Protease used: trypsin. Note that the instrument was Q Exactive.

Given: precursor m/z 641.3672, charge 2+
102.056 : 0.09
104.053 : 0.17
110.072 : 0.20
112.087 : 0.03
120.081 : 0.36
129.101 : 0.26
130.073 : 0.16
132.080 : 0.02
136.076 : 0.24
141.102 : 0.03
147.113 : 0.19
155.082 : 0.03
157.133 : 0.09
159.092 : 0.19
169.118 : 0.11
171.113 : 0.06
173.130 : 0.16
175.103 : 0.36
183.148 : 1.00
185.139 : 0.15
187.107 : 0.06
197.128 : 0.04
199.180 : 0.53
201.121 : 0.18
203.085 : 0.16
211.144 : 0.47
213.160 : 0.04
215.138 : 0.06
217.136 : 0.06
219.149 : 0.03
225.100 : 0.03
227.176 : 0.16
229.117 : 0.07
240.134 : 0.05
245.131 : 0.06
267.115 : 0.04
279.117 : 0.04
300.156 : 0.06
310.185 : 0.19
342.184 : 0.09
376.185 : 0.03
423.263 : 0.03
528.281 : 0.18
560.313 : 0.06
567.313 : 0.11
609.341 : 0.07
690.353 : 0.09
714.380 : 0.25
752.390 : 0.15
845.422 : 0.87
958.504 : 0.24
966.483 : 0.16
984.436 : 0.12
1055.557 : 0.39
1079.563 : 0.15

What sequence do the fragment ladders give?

The precursor m/z of 641.3672 at charge 2+ translates to a neutral mass of 1280.720 Da.

y ladder as read from the C-terminus, with water plus a proton (19.018) as the base:
y1 147.113: +128.095 = K
y3 423.263: +276.150 = possibly L/I + Y (order not shown)
y5 567.313: +144.050 = possibly G + S (order not shown)
y6 714.380: +147.067 = F
y7 845.422: +131.042 = M
y8 958.504: +113.082 = L/I
y9 1055.557: +97.053 = P
From the final y ion to the full peptide (MH+): 226.17 = tentatively L/I + L/I

So far the sequence reads [226.17]PLMF[144.050][276.150]K, with masses in place of the unread parts. L is written for L/I.

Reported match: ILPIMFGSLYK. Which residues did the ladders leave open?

Gap 226.17 -> IL (226.168)
Gap 144.050 -> GS (144.053)
Gap 276.150 -> LY (276.147)
The peptide's calculated mass is 1280.720 Da.

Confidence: very high
Peak assignments: imm(M) (104.053), imm(F) (120.081), y1-H2O (129.101), imm(Y) (136.076), y1 (147.113), int(SL-CO) (173.130), int(LP-CO) (183.148), a2 (199.180), int(SL) (201.121), int(LP) (211.144), int(IM-CO) (217.136), b2 (227.176), int(IM) (245.131), int(MF) (279.117), int(PIM) (342.184), y3 (423.263), y9++ (528.281), y5 (567.313), y6 (714.380), y7 (845.422), y8 (958.504), y9 (1055.557)